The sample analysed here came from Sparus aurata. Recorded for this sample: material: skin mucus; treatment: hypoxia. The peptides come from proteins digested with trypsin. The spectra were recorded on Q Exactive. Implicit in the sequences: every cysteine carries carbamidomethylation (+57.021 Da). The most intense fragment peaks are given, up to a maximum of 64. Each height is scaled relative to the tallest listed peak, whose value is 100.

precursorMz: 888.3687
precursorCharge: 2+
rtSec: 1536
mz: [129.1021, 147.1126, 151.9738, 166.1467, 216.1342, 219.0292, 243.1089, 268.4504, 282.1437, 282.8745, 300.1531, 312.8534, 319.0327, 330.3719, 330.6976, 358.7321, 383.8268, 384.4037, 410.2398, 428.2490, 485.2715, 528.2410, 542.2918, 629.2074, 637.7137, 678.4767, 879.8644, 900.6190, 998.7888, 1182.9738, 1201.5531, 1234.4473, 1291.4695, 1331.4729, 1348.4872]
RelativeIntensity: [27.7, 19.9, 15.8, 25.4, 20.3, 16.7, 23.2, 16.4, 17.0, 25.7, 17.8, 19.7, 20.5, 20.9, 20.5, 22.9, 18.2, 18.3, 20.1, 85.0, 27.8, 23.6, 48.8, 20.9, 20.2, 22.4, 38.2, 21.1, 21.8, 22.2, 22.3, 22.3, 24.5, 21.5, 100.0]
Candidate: [+42.0106]-MNQCEDREEGGPPSK (prob. 0.90)
PTMs: acetylation on the N-terminus
Calculated monoisotopic mass: 1774.7250 Da
Error: -1.2 ppm
Intensity explained: 53%
Backbone bonds with an ion: 4 of 14
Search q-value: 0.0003
Observed mass: 1774.723 Da
Order not shown by the fragments: M1-E9, P12-S14
Annotation:
129.1021  y1-H2O
147.1126  y1
216.1342  y2-H2O
243.1089  NQ internal
282.1437  PPS internal
410.2398  y4-H2O
428.2490  y4
485.2715  y5
542.2918  y6
879.8644  parent-NH3 2+
1234.4473  b9
1291.4695  b10
1331.4729  b11-NH3
1348.4872  b11